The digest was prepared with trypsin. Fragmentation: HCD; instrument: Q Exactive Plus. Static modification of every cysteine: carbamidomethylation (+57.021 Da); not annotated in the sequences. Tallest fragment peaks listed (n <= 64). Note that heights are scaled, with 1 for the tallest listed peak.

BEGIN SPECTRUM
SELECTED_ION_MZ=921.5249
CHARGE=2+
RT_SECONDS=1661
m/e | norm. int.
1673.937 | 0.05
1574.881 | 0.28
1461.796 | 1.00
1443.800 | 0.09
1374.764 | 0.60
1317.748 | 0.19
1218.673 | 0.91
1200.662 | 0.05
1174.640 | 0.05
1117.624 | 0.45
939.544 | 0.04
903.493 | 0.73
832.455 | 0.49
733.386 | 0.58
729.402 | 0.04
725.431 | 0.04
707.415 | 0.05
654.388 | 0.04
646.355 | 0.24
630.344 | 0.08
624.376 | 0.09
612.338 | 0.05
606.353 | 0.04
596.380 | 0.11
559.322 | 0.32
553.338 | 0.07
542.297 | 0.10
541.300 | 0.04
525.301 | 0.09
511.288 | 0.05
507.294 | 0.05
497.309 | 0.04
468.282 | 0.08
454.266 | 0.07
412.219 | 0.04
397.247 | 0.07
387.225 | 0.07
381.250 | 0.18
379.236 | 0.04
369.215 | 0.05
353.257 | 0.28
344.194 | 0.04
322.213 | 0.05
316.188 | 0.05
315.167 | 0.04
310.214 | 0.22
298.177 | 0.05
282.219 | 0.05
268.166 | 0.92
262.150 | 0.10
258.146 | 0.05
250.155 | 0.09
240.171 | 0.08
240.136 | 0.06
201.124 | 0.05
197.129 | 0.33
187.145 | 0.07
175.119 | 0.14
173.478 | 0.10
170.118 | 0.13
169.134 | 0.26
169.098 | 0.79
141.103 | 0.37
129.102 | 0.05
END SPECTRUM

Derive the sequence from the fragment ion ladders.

Precursor m/z 921.5249 at 2+ works out to 1841.035 Da neutral mass.

y ions, from the C-terminus, starting at water plus a proton (19.018):
y1 175.119: +156.101 = R
y2 262.150: +87.031 = S
y? 559.322: +297.172 = a stretch that the mass alone does not identify
y? 646.355: +87.033 = S
y? 733.386: +87.031 = S
y? 832.455: +99.069 = V
y? 903.493: +71.038 = A
y? 1117.624: +214.131 = a mass that would fit L/I + T
y? 1218.673: +101.049 = T
y? 1317.748: +99.075 = V
y? 1374.764: +57.016 = G
y? 1461.796: +87.032 = S
y? 1574.881: +113.085 = L/I
y? 1673.937: +99.056 = V
From the final y ion to the whole peptide (MH+): 168.11 = a mass that would fit A + P

b ions in order from the N-terminus, measured from a proton (1.007):
b2 169.098: +168.091 = a mass that would fit A + P
b3 268.166: +99.068 = V
b4 381.250: +113.084 = L/I
b5 468.282: +87.032 = S
b6 525.301: +57.019 = G
b7 624.376: +99.075 = V

So far the sequence reads {168.091}VLSGVT{214.131}AVSS{297.172}SR, with masses in place of the unread parts. L = Leu or Ile.

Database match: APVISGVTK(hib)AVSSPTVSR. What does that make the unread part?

The gap of 168.091 is AP, calculated 168.090.
The gap of 214.131 is K(hib), calculated 214.132.
The gap of 297.172 is PTV, calculated 297.169.
Peptide mass: 1841.026 Da (calculated).

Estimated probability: 0.90
Fragment ions: {"y14": 1461.796, "b3": 268.166, "y11": 1218.673, "b2": 169.098, "y9": 903.493, "y13": 1374.764, "y7": 733.386, "y8": 832.455, "y10": 1117.624, "a2": 141.103, "internal-PV": 197.129, "y5": 559.322, "y15": 1574.881, "a4": 353.257, "internal-PV-CO": 169.134, "y6": 646.355, "internal-PVI": 310.214, "y12": 1317.748, "b4": 381.250, "y1": 175.119, "a7": 596.380, "y5-NH3": 542.297, "y2": 262.150, "b3-H2O": 250.155, "b6": 525.301, "b7": 624.376, "b5": 468.282, "a3": 240.171, "internal-PVISG": 454.266, "internal-PVIS": 397.247, "internal-TK(hib)A": 387.225, "internal-PVISGV": 553.338, "internal-ISG-H2O": 240.136, "internal-TK(hib)": 316.188, "y16": 1673.937, "internal-IS": 201.124, "y11-H2O": 1200.662, "internal-ISG": 258.146, "internal-TK(hib)A-H2O": 369.215, "internal-PTV": 298.177, "b6-H2O": 507.294, "b8-H2O": 707.415, "a6": 497.309, "y3-NH3": 344.194}